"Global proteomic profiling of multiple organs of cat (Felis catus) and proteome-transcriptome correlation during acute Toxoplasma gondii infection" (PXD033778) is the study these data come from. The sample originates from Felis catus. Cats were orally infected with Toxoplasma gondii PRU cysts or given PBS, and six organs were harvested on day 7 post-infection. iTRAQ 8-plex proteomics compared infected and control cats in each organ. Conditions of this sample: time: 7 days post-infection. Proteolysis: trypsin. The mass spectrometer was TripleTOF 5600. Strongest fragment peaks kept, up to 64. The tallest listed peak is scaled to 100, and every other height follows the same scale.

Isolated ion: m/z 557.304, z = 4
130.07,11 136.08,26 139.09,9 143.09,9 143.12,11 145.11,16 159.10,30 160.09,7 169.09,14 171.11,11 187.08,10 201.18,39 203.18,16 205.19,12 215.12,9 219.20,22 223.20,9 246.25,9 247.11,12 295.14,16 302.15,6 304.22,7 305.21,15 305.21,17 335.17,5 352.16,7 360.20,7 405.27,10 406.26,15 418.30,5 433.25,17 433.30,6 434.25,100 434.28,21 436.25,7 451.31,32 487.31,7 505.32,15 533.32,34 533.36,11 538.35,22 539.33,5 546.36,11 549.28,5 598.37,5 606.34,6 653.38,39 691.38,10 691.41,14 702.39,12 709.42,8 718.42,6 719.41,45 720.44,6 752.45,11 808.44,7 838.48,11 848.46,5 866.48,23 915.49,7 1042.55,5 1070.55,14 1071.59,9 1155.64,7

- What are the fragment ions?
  [(451.31, "y1 +K(itraq8)"), (538.35, "y2 +S"), (653.38, "y3 +D"), (752.45, "y4 +V"), (915.49, "y5 +Y"), (434.25, "b1 +(itraq8)-E"), (533.32, "b2 +V"), (719.41, "b3 +W"), (866.48, "b4 +F"), (1070.55, "b6 +FG"), (848.46, "b4-H2O"), (406.26, "a1"), (505.32, "a2"), (691.41, "a3"), (143.12, "int GL-CO"), (171.11, "int GL"), (295.14, "int FF"), (352.16, "int FFG"), (136.08, "immonium Y")]

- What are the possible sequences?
  * (itraq8)-EVWFFGLQYVDSK(itraq8)	confident

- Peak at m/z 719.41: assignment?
  The signal at m/z 719.41 is annotated b3: the first 3 residues (EVW), charge 1+.

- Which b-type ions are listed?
  b1, b2, b3, b4 and b6.

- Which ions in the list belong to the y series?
  y1, y2, y3, y4 and y5.